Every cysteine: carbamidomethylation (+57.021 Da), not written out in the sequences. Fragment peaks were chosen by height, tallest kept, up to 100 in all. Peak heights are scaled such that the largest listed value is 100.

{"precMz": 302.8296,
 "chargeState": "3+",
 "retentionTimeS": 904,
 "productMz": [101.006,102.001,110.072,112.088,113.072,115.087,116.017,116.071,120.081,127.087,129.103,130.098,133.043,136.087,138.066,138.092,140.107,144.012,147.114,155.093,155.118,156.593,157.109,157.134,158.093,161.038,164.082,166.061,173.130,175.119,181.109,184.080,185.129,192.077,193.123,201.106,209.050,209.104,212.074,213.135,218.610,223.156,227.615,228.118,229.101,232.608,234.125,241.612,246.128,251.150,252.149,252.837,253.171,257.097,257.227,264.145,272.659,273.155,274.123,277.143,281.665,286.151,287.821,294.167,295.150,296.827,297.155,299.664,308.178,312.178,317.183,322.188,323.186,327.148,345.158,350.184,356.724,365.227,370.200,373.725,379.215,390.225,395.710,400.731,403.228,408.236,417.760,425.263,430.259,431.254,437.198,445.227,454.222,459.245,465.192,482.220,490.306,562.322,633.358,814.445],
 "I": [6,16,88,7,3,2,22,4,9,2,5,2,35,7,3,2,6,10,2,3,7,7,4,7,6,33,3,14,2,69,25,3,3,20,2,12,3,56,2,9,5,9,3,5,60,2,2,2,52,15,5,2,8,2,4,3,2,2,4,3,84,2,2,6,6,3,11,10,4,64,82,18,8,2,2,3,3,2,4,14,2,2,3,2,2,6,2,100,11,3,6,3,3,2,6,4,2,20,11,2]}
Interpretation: CIAHLHR (prob. 99%)
Modifications: only the fixed ones
Chemical formula: C38H63N15O9S
Calculated mass: 905.4654 Da
Precursor error: +1.7 ppm
Matched intensity: 68%
Protein match: SAFB-like transcription modulator (SLTM, Q9NWH9)
Location: 441-447
Neutral mass: 905.467 Da
Identified fragments:
- imm(H), 110.072
- imm(R-NH3), 112.088
- a1, 133.043
- y2++, 156.593
- y1-H2O, 157.109
- int IA-CO, 157.134
- y1-NH3, 158.093
- y1, 175.119
- int AH-CO, 181.109
- int IA, 185.129
- int AH, 209.104
- y3++, 213.135
- int HL-CO, 223.156
- b4-H2O++, 232.608
- b4++, 241.612
- a2, 246.128
- int HL, 251.150
- y4-NH3++, 273.155
- b2, 274.123
- y4++, 281.665
- y2-H2O, 294.167
- y2-NH3, 295.150
- precursor-H2O+++, 296.827
- precursor-NH3+++, 297.155
- y2, 312.178
- y5++, 317.183
- int IAH, 322.188
- b3-H2O, 327.148
- b3, 345.158
- y6++, 373.725
- y3-NH3, 408.236
- y3, 425.263
- a4, 454.222
- int AHLH, 459.245
- b4, 482.220
- y4, 562.322
- y5, 633.358

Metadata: The analysed material came from Homo sapiens. The protease here was trypsin. MS2 fragmentation method: HCD.